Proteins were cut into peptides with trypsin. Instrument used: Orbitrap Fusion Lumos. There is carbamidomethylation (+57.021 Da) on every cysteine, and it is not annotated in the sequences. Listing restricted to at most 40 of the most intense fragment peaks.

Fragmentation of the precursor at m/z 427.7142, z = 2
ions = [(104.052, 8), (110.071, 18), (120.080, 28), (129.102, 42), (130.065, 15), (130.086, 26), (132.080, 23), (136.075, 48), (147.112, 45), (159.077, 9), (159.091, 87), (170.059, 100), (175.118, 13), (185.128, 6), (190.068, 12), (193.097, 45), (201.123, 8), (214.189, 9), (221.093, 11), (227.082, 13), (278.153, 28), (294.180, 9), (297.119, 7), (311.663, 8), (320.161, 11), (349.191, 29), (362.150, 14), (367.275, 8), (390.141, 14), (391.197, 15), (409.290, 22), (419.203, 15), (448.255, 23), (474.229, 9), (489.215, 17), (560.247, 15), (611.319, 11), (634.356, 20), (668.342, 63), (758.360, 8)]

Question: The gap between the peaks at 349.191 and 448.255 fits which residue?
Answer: With a residue mass of 99.068, valine (V) matches the gap of 99.064.

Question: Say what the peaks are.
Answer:
y1+ +K 147.112
y2+ +M 278.153
y3+ +A 349.191
y4+ +V 448.255
y5+ +Y 611.319
y6+ +G 668.342
y1-H2O+ 129.102
y1-NH3+ 130.086
parent-NH3++ 419.203
internal GY-CO 193.097
internal GY 221.093
internal GYV 320.161
internal GYVA 391.197
M immonium 104.052
Y immonium 136.075
W immonium 159.091

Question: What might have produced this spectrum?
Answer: WGYVAMK - 99%

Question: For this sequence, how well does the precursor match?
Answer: Calc. m/z 427.7151, error -2.1 ppm.